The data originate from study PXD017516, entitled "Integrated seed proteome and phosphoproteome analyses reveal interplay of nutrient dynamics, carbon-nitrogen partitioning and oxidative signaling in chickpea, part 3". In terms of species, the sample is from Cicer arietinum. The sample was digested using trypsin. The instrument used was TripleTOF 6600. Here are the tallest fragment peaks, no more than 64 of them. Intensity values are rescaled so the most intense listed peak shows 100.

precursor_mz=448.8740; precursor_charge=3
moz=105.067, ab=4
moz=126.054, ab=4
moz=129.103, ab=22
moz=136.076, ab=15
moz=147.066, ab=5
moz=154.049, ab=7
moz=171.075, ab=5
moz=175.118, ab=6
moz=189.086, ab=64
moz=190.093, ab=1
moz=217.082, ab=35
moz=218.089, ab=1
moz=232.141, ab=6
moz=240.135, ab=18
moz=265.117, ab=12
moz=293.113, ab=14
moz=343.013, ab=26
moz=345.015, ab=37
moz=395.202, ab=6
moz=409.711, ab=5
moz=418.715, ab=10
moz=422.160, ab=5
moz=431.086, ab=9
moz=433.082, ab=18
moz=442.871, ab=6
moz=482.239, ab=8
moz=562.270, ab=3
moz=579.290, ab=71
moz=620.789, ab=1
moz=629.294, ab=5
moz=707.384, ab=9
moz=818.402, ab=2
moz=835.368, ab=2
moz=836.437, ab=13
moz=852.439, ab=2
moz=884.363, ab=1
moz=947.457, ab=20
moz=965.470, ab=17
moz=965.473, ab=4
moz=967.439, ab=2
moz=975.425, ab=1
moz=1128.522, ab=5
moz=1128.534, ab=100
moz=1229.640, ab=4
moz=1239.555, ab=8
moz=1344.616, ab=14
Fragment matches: 1128.53 (y9), 579.29 (y5), 189.09 (a2), 217.08 (b2), 947.46 (y8-H2O), 965.47 (y8), 136.08 (imm Y), 1344.62 (prec), 293.11 (int EY), 836.44 (y7), 265.12 (int EY-CO), 418.72 (y7++), 707.38 (y6), 482.24 (y4), 1239.56 (y10-H2O), 175.12 (y1), 232.14 (y2), 395.20 (y3), 442.87 (prec-H2O+++), 409.71 (y7-H2O++), 629.29 (y10++), 562.27 (y5-NH3), 620.79 (y10-NH3++)
Best hit: SEYEEKPSYGR
Match confidence: near certain
Mods: none; Formula: C58H85N15O22; Theoretical neutral mass: 1343.5994 Da; Matched intensity: 71%; Backbone bonds with an ion: 10 of 10; From protein: Uncharacterized protein At5g39570 (LOC101495178, A0A1S2XHF9); Protein's organism: Cicer arietinum; Order not shown by the fragments: none